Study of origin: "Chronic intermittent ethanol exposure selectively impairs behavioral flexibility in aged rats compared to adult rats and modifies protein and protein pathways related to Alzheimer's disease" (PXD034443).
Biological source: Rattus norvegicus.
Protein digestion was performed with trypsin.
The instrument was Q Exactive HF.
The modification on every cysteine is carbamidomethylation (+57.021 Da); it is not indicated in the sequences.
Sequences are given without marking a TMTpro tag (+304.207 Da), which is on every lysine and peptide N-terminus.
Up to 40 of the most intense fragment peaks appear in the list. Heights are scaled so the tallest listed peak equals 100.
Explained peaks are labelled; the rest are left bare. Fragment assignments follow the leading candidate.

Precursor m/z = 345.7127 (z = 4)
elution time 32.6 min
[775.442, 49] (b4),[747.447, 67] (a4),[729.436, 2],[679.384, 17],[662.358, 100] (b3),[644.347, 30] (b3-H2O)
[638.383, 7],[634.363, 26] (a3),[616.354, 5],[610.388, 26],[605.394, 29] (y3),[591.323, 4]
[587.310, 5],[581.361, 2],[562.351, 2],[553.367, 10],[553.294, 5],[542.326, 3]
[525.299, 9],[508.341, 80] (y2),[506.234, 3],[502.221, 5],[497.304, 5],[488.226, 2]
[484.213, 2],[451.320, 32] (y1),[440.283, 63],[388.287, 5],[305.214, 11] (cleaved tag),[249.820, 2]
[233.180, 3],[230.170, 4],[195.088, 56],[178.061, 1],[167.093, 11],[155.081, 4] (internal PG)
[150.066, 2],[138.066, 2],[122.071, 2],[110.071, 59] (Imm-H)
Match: HGYIPGK
Confidence: 0.95
Molecular formula: C52[13C]14H104N12[15N]4O15; Monoisotopic mass: 1378.8218 Da; Precursor mass error: -0.1 ppm; Intensity explained: 65%; Organism: Rattus norvegicus; Stretches of unproven order: H1-Y3